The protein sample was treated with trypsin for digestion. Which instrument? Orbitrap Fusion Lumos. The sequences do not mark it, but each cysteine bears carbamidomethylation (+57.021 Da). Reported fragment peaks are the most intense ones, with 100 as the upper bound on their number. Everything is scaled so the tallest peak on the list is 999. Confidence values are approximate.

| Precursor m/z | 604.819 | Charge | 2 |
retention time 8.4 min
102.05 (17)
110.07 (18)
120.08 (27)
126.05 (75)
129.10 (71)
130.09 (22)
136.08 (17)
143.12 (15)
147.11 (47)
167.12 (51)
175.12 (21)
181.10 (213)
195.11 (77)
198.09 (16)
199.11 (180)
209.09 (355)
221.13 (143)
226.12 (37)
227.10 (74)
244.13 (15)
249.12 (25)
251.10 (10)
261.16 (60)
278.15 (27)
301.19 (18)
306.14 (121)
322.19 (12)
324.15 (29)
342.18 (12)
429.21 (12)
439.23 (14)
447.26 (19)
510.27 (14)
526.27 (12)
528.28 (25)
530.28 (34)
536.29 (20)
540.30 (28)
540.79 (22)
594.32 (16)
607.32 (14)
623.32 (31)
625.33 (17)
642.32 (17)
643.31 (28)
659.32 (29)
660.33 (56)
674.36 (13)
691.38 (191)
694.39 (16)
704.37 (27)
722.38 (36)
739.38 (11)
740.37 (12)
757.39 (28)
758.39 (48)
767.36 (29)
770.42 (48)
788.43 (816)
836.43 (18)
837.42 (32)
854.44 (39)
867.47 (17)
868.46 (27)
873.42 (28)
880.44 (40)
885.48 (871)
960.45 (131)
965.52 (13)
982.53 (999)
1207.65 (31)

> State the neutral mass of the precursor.
Applying (m/z − 1.00728) × 2 yields 1207.623 Da.

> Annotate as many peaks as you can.
mz,ion
147.11,y(1)+ +K
261.16,y(2)+ +N
447.26,y(4)+ +SV
594.32,y(5)+ +F
691.38,y(6)+ +P
788.43,y(7)+ +P
885.48,y(8)+ +P
982.53,y(9)+ +P
540.30,y(10)++ +P
227.10,b(2)+ +EP
324.15,b(3)+ +P
129.10,y(1)-H2O+
130.09,y(1)-NH3+
244.13,y(2)-NH3+
770.42,y(7)-H2O+
867.47,y(8)-H2O+
868.46,y(8)-NH3+
209.09,b(2)-H2O+
306.14,b(3)-H2O+
102.05,a(1)+
199.11,a(2)+
167.12,int PP-CO
195.11,int PP
342.18,int PPF
439.23,int PPPF
526.27,int PPPFS
528.28,int PPFSV
536.29,int PPPPF
623.32,int PPPPFS
642.32,int PPFSVN
120.08,F immonium

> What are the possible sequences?
#1 EPPPPPFSVNK: 0.99

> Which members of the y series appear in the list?
y1, y2, y4, y5, y6, y7, y8, y9 and y10.

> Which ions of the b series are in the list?
b2 and b3.

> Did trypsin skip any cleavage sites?
No missed cleavages.